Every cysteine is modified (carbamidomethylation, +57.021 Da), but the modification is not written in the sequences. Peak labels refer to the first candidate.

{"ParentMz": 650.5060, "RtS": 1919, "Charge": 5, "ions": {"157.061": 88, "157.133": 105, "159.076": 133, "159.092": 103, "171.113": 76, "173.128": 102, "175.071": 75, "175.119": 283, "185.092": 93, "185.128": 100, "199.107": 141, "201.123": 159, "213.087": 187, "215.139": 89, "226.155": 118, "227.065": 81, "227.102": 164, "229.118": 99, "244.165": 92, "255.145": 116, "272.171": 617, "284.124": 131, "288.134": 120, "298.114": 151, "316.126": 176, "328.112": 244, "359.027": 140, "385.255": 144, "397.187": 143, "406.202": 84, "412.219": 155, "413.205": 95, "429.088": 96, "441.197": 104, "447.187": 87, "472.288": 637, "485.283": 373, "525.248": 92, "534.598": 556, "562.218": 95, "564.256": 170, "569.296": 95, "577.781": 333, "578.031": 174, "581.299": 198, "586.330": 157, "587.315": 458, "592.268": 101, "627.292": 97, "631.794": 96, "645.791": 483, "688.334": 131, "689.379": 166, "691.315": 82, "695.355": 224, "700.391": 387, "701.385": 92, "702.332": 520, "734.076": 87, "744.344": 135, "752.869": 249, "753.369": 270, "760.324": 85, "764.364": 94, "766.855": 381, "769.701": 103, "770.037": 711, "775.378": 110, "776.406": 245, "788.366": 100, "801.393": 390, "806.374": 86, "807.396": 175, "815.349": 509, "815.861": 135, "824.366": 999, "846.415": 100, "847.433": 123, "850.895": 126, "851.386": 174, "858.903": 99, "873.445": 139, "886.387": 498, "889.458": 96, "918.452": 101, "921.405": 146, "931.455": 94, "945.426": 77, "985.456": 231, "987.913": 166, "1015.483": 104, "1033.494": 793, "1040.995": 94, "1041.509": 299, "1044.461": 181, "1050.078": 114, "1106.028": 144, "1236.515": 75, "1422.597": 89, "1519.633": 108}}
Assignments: 175.119 = y1 | 272.171 = y2 | 385.255 = y3 | 472.288 = y4 | 587.315 = y5 | 807.396 = y7 | 1033.494 = y9 | 581.299 = y10^2 | 695.355 = y12^2 | 752.869 = y13^2 | 801.393 = y14^2 | 534.598 = y14^3 | 858.903 = y15^2 | 226.155 = b2 | 412.219 = b4 | 564.256 = b9^2 | 645.791 = b10^2 | 702.332 = b11^2 | 766.855 = b12^2 | 824.366 = b13^2 | 987.913 = b16^2 | 1044.461 = b17^2 | 255.145 = y2-NH3 | 1015.483 = y9-H2O | 815.861 = b13-NH3^2 | 921.405 = b15-H2O^2 | 173.128 = internal-SI-CO | 185.092 = internal-DP-CO | 199.107 = internal-PE-CO | 201.123 = internal-SI | 213.087 = internal-DP | 227.102 = internal-PE | 229.118 = internal-DI | 284.124 = internal-PAD | 288.134 = internal-WE-CO | 316.126 = internal-WE | 328.112 = internal-DPD | 413.205 = internal-DSIP | 441.197 = internal-PDDI | 447.187 = internal-PEGY | 562.218 = internal-PEGYD | 569.296 = internal-PDDIK | 159.092 = immonium W | 753.369 = y13^2 13C
Putative IDs:
1. KPADWEDREYIEDPDDIKPEGYDSIPR, probability 99%
Modifications: none
Molecular formula: C143H210N36O51
Explained intensity: 56%
Cleavages seen: 18 of 26
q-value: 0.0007

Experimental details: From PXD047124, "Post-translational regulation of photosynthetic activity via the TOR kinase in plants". Organism: Nicotiana benthamiana. Sample conditions: material: leaf; treatment: AZD-8055 (TOR inhibitor); dose: 10 µM. Digest: trypsin. MS/MS on Q Exactive, fragmentation by HCD.